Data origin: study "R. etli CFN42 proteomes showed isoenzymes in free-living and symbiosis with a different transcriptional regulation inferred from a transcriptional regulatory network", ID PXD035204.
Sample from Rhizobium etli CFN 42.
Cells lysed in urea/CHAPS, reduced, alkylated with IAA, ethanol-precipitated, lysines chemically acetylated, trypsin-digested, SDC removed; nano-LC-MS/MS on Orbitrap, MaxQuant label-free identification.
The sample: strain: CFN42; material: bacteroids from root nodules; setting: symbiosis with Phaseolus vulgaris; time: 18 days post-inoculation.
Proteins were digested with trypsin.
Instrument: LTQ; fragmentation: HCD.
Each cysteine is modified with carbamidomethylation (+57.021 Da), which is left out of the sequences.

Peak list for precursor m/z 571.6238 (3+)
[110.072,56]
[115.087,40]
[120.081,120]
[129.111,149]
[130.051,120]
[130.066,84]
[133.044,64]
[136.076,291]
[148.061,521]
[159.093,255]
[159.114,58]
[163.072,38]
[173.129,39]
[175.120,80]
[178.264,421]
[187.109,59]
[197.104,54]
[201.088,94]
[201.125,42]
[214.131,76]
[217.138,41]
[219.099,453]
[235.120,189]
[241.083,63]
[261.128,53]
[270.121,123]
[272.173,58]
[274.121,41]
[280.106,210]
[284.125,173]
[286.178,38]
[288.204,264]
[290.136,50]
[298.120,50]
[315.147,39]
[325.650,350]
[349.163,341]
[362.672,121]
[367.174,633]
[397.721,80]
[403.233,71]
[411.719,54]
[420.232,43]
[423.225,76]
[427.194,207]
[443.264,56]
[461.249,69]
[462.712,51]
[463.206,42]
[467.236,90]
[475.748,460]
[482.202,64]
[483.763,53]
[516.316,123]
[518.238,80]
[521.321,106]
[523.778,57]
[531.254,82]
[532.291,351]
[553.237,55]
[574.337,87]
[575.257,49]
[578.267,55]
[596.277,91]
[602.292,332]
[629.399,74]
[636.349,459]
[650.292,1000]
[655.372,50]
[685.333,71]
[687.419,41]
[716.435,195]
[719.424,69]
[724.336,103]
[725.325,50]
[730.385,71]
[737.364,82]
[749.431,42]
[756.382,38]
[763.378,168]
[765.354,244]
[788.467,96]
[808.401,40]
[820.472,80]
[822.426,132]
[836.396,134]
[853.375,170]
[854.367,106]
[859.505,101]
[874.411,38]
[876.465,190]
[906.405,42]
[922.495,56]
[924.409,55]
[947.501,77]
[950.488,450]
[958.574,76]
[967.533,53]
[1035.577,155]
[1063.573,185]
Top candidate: GRPPIDWQLPADPHGG, 99%
Error: +3.8 ppm | Matched intensity: 45% | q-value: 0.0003 | From protein: Uracil-DNA glycosylase (ung, Q2K580) | Neutral mass: 1711.850 Da | Order not shown by the fragments: G1-R2, P3-I5, H14-G16
Ion assignments: 650.292 (y7) | 367.174 (y4) | 475.748 (b8^2) | 636.349 (b6) | 950.488 (b8) | 532.291 (b9^2) | 325.650 (y7^2) | 349.163 (y4-H2O) | 159.093 (Imm-W) | 1063.573 (b9) | 284.125 (int. PAD) | 763.378 (y8) | 1035.577 (a9) | 822.426 (b7) | 270.121 (y3) | 521.321 (b5) | 467.236 (b8-NH3^2) | 737.364 (int. PPIDWQ) | 518.238 (int. PADPH) | 423.225 (int. PPID) | 214.131 (b2) | 482.202 (y5) | 523.778 (b9-NH3^2) | 110.072 (Imm-H) | 922.495 (a8) | 553.237 (y6) | 197.104 (b2-NH3) | 411.719 (b7^2) | 575.257 (int. PADPHG) | 874.411 (y9-NH3)
Probable co-eluting peptide: RTGSEAYACSLLDLR/3 at m/z 571.29, with 175.120 (y1) | 288.204 (y2) | 403.233 (y3) | 516.316 (y4) | 531.254 (b5) | 602.292 (b6) | 629.399 (y5) | 716.435 (y6) | 765.354 (b7) | 836.396 (b8) | 876.465 (y7) | 947.501 (y8)